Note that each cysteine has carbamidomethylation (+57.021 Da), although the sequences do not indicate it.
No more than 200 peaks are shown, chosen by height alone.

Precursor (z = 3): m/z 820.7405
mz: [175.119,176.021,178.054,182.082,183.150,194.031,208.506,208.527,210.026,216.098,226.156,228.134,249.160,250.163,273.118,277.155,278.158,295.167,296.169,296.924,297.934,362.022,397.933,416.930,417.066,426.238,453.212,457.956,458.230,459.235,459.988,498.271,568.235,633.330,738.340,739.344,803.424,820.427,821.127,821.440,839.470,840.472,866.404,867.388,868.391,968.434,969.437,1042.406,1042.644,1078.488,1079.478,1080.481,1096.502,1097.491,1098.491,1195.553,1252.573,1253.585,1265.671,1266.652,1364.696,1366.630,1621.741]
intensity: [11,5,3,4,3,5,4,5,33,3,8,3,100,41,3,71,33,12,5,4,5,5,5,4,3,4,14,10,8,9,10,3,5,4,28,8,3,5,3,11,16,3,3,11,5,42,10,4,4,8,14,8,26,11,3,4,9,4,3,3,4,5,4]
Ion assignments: y1 175.119 | b2 226.156 | y2-NH3 273.118 | PLSQ internal 426.238 | y3 453.212 | y4 568.235 | b13^2 633.330 | y6 738.340 | y6 iso1 739.344 | b8 839.470 | b8 iso1 840.472 | y16-H2O^2 866.404 | y7 867.388 | y7 iso1 868.391 | y8 968.434 | y8 iso1 969.437 | y9-H2O 1078.488 | y9-NH3 1079.478 | y9-NH3 iso1 1080.481 | y9 1096.502 | y10 1195.553 | y11 1252.573 | y11 iso1 1253.585 | b13 1265.671 | b14 1364.696 | y12 1366.630 | y15 1621.741
Proposed peptides: {"PKSTPLSQPSANGVQTEGLDYDR": 0.99}
Chemical formula: C104H166N30O39
Explained intensity: 37%
Bonds covered: 12 of 22
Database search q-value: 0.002
Observed mass: 2459.200 Da

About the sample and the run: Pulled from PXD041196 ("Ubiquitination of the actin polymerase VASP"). The sample was sourced from Homo sapiens. The study maps ubiquitination sites on the actin polymerase VASP. Myc-tagged human VASP was expressed in HEK293 cells treated with the proteasome inhibitor MG-132, immunoprecipitated, gel-purified and digested with ArgC or trypsin to identify ubiquitinated lysines. Experimental condition: strain: HEK293; material: immunoprecipitated Myc-VASP gel band; genotype: overexpression of Myc-tagged human VASP; treatment: MG-132; dose: 10 µM; time: 1 h; extract: Myc immunoprecipitation. Protein digestion was performed with trypsin. Acquired on Q Exactive HF with HCD.